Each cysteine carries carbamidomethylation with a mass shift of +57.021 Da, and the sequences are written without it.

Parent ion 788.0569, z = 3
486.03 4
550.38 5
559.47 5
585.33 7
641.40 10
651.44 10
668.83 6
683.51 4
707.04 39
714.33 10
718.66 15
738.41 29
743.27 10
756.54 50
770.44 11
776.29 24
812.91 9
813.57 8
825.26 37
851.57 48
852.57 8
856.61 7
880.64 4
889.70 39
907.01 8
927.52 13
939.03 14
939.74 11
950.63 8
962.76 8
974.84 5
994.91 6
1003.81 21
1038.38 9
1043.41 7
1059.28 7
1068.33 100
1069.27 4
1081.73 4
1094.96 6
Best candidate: VQEEVEGRPEQMVISTMMLR - secure, 99%
Molecular formula: C98H168N28O33S3; Precursor mass error: -0.1 ppm; Explained intensity: 80%; Bonds covered: 13 of 19; Protein match: Ribonuclease R (rnr, A0A0H3KBL1); Position in protein: 515-534; Organism: Staphylococcus aureus; Observed mass: 2361.149 Da; Residues the ladder does not order: V1-Q2, G7-R8, P9-Q11, L19-R20
Explained peaks:
m/z 550.38: y4
m/z 585.33: b5
m/z 641.40: b11^2
m/z 651.44: y5
m/z 707.04: b12^2
m/z 714.33: b6
m/z 718.66: y12^2
m/z 738.41: y6
m/z 756.54: b13^2
m/z 812.91: b14^2
m/z 825.26: y14^2
m/z 851.57: y7
m/z 852.57: y7 isotope
m/z 856.61: b15^2
m/z 880.64: y15-18^2
m/z 889.70: y15^2
m/z 907.01: b16^2
m/z 927.52: b8
m/z 939.03: y16^2
m/z 950.63: y8
m/z 1003.81: y17^2
m/z 1038.38: b18^2
m/z 1068.33: y18^2
m/z 1081.73: y9

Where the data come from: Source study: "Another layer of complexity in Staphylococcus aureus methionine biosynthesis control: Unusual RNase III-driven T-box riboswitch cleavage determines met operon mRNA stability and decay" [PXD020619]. Material from Staphylococcus aureus subsp. aureus str. Newman was analysed. Peptides were produced with trypsin as the protease. Low-resolution MS/MS; allow 0.5 m/z on fragment masses.